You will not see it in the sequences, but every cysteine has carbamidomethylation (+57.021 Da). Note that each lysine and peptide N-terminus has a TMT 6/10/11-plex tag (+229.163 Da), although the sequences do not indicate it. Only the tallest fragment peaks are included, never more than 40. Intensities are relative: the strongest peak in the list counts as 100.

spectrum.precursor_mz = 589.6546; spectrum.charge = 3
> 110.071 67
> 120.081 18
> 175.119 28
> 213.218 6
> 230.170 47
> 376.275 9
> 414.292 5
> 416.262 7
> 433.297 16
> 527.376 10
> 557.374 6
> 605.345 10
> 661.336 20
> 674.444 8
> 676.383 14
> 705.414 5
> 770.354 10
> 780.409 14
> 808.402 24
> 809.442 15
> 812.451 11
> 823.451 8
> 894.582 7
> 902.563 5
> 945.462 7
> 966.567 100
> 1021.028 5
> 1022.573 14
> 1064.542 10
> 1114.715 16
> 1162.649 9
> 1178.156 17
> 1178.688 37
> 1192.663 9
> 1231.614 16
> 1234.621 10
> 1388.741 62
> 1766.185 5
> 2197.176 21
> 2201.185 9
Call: ALIFVSHGAGEHSGR
Estimated confidence: probable, 90%
Modifications: only the fixed ones; Calculated mass: 1765.9427 Da; Bond coverage: 5 of 14; Observed mass: 1765.942 Da
Peak labels: 175.119 y1, 770.354 y8, 414.292 b2, 527.376 b3, 674.444 b4, 110.071 Imm-H, 120.081 Imm-F, 230.170 whole tag

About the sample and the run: The sample was prepared from Homo sapiens. Experimental condition: material: esophageal biopsy; multiplexed: Barrett's esophagus, paired adjacent normal and non-Barrett's control biopsies. Cleaved with trypsin. Source instrument: Q Exactive HF-X. Charge deconvolution was applied to those fragments whose charge was readable.